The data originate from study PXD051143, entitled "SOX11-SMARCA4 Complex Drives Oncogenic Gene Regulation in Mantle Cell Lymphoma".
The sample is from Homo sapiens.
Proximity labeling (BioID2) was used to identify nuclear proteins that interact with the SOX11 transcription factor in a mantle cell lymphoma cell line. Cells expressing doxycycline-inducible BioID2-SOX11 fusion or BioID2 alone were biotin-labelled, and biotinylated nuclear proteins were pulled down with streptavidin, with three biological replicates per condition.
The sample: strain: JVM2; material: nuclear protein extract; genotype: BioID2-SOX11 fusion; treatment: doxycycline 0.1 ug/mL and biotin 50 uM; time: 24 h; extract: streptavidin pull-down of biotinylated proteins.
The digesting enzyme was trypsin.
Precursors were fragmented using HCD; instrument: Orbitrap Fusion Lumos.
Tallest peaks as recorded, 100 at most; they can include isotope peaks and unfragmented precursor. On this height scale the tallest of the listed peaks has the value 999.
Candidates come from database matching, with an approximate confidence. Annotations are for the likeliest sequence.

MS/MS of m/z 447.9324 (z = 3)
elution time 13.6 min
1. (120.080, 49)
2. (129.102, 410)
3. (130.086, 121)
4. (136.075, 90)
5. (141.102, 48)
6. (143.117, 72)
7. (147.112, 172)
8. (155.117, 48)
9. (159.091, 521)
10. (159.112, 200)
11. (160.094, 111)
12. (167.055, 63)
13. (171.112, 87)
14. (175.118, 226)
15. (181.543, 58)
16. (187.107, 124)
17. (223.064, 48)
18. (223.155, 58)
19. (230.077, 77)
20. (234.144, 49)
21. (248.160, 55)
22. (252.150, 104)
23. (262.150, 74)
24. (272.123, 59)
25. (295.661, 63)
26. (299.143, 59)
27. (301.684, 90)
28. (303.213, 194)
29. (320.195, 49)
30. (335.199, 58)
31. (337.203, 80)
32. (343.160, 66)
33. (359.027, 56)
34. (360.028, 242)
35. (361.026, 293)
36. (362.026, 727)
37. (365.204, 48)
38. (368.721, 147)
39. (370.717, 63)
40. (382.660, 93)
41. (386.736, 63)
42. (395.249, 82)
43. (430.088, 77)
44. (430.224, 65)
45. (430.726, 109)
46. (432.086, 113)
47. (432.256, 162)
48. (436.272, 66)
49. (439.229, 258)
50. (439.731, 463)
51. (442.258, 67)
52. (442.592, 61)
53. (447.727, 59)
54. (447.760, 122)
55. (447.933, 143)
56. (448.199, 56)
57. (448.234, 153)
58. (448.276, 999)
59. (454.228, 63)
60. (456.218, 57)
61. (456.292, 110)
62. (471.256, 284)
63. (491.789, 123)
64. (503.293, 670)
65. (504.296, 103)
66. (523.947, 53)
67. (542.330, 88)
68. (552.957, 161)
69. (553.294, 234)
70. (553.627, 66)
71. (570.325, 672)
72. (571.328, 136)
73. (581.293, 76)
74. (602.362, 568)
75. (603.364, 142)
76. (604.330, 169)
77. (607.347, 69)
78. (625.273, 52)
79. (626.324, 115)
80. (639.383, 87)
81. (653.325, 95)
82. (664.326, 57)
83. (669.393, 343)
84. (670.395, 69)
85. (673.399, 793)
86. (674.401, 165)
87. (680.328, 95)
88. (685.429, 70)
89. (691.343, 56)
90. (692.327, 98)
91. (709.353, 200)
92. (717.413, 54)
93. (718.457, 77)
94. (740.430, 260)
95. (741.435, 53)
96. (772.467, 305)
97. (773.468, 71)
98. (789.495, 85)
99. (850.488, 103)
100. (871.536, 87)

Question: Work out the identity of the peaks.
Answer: 175.118 (y1 +R), 303.213 (y2 +K), 432.256 (y3 +E), 503.293 (y4 +A), 252.150 (y4^2+), 602.362 (y5 +V), 301.684 (y5^2+), 673.399 (y6 +A), 337.203 (y6^2+), 772.467 (y7 +V), 386.736 (y7^2+), 871.536 (y8 +V), 436.272 (y8^2+), 607.347 (y12^2+), 471.256 (b5), 570.325 (b6 +V), 669.393 (b7 +V), 335.199 (b7^2+), 740.430 (b8 +A), 370.717 (b8^2+), 454.228 (b5-NH3), 553.294 (b6-NH3), 542.330 (a6), 442.258 (precursor-NH3^3+), 447.933 (precursor^3+), 143.117 (int. AV-CO), 171.112 (int. AV), 272.123 (int. AEA), 343.160 (int. AEAA), 442.592 (precursor-NH3^3+ M+1), 504.296 (y4 M+1), 571.328 (b6 M+1), 603.364 (y5 M+1), 670.395 (b7 M+1), 674.401 (y6 M+1), 741.435 (b8 M+1), 773.468 (y7 M+1)

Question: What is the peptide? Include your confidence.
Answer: KAEAAVVAVAEKR - 99%

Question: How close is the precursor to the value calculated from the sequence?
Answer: The theoretical value, m/z 447.9331, yields a relative error of -1.7 ppm.

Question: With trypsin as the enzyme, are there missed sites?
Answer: The sequence shows 2: after K1 and K12.

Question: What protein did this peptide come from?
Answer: Selenoprotein H (SELENOH, Q8IZQ5), residues 9 to 21.

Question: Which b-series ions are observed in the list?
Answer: b5, b6, b7 and b8.